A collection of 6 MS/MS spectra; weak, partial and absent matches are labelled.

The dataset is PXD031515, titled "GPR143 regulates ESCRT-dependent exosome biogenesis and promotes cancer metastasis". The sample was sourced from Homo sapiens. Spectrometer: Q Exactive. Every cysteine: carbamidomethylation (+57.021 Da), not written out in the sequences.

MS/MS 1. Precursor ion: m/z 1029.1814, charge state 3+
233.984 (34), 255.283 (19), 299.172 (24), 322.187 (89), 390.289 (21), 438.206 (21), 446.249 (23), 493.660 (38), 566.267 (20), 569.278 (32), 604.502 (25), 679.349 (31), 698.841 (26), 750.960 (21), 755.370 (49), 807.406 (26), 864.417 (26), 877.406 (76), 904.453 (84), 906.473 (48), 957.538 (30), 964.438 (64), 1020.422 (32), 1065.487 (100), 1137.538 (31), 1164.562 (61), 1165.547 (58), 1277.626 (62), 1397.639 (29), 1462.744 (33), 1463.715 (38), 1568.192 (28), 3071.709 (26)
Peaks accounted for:
m/z 322.187: y2
m/z 877.406: y7
m/z 964.438: y8
m/z 1065.487: y9
m/z 1164.562: y10
m/z 1277.626: y11
m/z 1462.744: y13
m/z 438.206: b4
m/z 566.267: b5
m/z 679.349: b6
m/z 807.406: b7
m/z 906.473: b8
m/z 1137.538: b10
m/z 569.278: b10^2+
m/z 698.841: b12^2+
m/z 755.370: b13^2+
m/z 904.453: b16^2+
m/z 299.172: internal QVA
m/z 1165.547: y10 iso1
Putative peptide: HNSVQLQVACMQLINALVTSPDDLDFR as its M+1 isotope - 99%

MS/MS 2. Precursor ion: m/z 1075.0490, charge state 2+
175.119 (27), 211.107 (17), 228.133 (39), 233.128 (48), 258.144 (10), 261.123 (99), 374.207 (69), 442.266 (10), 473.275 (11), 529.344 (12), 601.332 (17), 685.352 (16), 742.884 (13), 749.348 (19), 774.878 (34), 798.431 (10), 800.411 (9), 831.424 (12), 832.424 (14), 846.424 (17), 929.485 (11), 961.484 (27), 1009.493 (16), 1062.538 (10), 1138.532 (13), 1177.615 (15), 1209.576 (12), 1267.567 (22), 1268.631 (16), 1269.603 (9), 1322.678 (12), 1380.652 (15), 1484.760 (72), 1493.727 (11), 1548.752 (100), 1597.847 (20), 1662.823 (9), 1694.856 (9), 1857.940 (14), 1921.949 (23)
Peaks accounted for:
m/z 175.119: y1
m/z 529.344: y4
m/z 1062.538: y8
m/z 1209.576: y9
m/z 1548.752: y12
m/z 774.878: y12^2+
m/z 831.424: y13^2+
m/z 1921.949: y15
m/z 961.484: y15^2+
m/z 228.133: b2
m/z 601.332: b5
m/z 1484.760: y12-CH4SO
m/z 742.884: y12-CH4SO^2+
m/z 1597.847: y13-CH4SO
m/z 1857.940: y15-CH4SO
m/z 929.485: y15-CH4SO^2+
m/z 211.107: b2-NH3
m/z 374.207: internal PYL
Putative peptide: VQPYLPELM(+15.99)ECMLQLLR - 95%
Mass error: +2.5 ppm

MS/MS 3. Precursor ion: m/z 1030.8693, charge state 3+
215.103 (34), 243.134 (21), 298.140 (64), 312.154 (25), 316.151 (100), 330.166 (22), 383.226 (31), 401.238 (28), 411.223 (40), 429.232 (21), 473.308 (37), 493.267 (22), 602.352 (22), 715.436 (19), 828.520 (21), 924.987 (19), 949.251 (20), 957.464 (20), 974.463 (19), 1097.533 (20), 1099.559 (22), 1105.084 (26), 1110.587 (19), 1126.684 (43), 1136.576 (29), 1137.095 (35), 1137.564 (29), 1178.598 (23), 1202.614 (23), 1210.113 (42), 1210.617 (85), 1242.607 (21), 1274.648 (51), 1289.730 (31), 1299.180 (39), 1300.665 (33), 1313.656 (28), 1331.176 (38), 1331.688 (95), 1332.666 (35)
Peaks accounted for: none made
Putative peptide: no reliable match

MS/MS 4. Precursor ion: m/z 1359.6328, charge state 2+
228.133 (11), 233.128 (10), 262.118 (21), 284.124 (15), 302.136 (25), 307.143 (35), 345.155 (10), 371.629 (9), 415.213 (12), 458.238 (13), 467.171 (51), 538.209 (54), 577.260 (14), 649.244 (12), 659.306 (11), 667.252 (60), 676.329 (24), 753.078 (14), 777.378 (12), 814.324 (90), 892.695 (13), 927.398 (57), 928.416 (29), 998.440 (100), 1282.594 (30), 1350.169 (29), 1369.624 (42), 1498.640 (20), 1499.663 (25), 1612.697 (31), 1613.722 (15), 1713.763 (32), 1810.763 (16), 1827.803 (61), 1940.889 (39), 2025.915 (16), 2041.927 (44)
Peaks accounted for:
m/z 307.143: y2
m/z 467.171: y3
m/z 538.209: y4
m/z 667.252: y5
m/z 814.324: y6
m/z 927.398: y7
m/z 998.440: y8
m/z 1282.594: y11
m/z 1369.624: y12
m/z 1498.640: y13
m/z 1612.697: y14
m/z 1713.763: y15
m/z 1827.803: y16
m/z 1940.889: y17
m/z 2041.927: y18
m/z 302.136: b3
m/z 415.213: b4
m/z 676.329: b6
m/z 777.378: b7
m/z 649.244: y5-H2O
m/z 1810.763: y16-NH3
m/z 284.124: b3-H2O
m/z 659.306: b6-NH3
m/z 228.133: internal IN
m/z 262.118: internal NF
m/z 928.416: y7 iso1
m/z 1499.663: y13 iso1
m/z 1613.722: y14 iso1
Putative peptide: VSDINFTLNTNESGNIALFEACCK as its M+1 isotope - 99%

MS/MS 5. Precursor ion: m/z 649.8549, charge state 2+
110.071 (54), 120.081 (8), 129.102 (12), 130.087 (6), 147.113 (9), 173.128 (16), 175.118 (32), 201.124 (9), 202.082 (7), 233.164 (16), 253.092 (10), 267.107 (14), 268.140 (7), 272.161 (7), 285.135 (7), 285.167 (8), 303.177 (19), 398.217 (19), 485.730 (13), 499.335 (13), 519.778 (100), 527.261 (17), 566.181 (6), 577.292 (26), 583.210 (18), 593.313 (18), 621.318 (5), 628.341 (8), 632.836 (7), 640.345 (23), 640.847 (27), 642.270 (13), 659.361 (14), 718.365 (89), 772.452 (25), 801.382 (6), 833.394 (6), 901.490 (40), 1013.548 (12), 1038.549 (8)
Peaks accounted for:
m/z 175.118: y1
m/z 499.335: y4
m/z 659.361: y5
m/z 772.452: y6
m/z 901.490: y7
m/z 1038.549: y8
m/z 519.778: y8^2+
m/z 593.313: y9^2+
m/z 398.217: b3
m/z 527.261: b4
m/z 640.345: b5
m/z 233.164: a2
m/z 640.847: parent-H2O^2+
m/z 267.107: internal HE
m/z 285.135: internal FH
m/z 110.071: imm. H
m/z 120.081: imm. F
Putative peptide: LFHELCPVKR - 99%
Mass error: -1.0 ppm

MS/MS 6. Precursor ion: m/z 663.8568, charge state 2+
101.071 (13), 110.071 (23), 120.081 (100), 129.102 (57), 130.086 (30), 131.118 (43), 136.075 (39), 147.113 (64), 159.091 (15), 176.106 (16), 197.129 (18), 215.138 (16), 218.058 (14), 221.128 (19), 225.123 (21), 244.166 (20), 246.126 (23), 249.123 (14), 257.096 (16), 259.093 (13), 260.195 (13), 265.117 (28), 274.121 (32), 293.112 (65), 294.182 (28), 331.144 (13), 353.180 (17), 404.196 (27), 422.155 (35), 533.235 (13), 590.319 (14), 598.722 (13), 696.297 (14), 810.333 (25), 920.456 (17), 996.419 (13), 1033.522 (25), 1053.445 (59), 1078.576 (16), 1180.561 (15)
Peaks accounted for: none made
Putative peptide: no reliable match